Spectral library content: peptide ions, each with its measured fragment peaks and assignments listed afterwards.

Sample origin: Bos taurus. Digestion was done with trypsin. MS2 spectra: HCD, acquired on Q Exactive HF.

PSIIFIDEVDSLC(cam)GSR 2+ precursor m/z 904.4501
peak 147.113 15
peak 157.098 12 <a2>
peak 159.092 14
peak 167.081 24 <b2-H2O>
peak 175.120 19 <y1>
peak 185.092 32 <b2>
peak 197.129 13
peak 201.124 13 <internal SI>
peak 215.140 12
peak 227.177 10 <internal II>
peak 228.135 9
peak 235.109 13
peak 243.136 10
peak 261.160 13 <internal IF>
peak 270.182 13 <a3>
peak 280.165 56 <b3-H2O>
peak 288.205 10
peak 296.197 49 <internal SII-H2O>
peak 298.176 85 <b3>
peak 303.991 28
peak 314.210 18 <internal SII>
peak 326.173 10
peak 374.245 9 <internal IIF>
peak 383.267 28 <a4>
peak 411.262 36 <b4>
peak 427.235 9
peak 479.206 12 <y4>
peak 530.337 14 <a5>
peak 540.319 14 <b5-H2O>
peak 558.329 34 <b5>
peak 585.364 12
peak 671.418 12 <b6>
peak 679.320 33 <y6>
peak 689.193 9
peak 691.369 69
peak 780.088 12
peak 780.416 9
peak 783.917 10
peak 794.343 28 <y7>
peak 832.452 11
peak 849.474 11
peak 893.427 19 <y8>
peak 897.919 8
peak 945.524 9
peak 946.501 10
peak 955.935 18
peak 1012.474 8
peak 1016.565 14
peak 1022.460 34 <y9>
peak 1105.010 9
peak 1137.486 79 <y10>
peak 1139.509 9
peak 1163.536 8
peak 1164.552 11
peak 1170.065 8
peak 1216.618 8 <b11>
peak 1250.567 77 <y11>
peak 1252.588 12
peak 1284.700 8
peak 1331.703 10
peak 1381.727 48
peak 1397.635 100 <y12>
peak 1510.730 42 <y13>
peak 1511.711 29
Match probability: 99%